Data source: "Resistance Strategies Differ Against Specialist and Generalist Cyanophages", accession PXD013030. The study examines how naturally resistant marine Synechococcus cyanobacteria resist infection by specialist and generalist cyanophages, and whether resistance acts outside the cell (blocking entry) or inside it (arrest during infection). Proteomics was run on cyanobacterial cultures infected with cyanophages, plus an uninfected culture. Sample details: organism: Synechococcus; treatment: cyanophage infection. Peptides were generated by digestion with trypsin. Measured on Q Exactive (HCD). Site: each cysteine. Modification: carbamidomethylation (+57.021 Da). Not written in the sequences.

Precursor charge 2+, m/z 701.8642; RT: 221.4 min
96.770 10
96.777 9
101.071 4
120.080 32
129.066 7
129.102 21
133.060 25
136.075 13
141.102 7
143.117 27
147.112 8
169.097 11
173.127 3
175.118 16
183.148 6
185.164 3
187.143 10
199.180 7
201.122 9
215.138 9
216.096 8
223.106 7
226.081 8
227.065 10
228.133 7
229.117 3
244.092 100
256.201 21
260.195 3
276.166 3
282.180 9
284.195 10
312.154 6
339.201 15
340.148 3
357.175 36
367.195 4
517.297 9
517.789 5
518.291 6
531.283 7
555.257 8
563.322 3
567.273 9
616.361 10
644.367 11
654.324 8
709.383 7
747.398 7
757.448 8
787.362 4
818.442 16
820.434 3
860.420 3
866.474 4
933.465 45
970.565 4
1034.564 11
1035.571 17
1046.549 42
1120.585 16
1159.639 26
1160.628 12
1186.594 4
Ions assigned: {"244.092": "b2", "933.465": "y8", "1046.549": "y9", "357.175": "b3", "1159.639": "y10", "129.102": "y1-H2O", "818.442": "y7", "616.361": "y5", "227.065": "b2-NH3", "567.273": "b5-H2O", "517.297": "y4", "201.122": "LD-CO internal", "147.112": "y1", "216.096": "a2", "226.081": "b2-H2O", "747.398": "y6", "228.133": "VQ internal", "787.362": "b7", "101.071": "Imm-Q", "340.148": "b3-NH3", "229.117": "LD internal", "260.195": "y2"}
Suggested sequence: DQLLDAMVQELK
Confidence in the match: very high, 99%
Lower-ranked matches: n/a
Elemental formula: C60H103N15O21S
Error: -2.5 ppm
Intensity explained: 49%
Cleavages seen: 9 of 11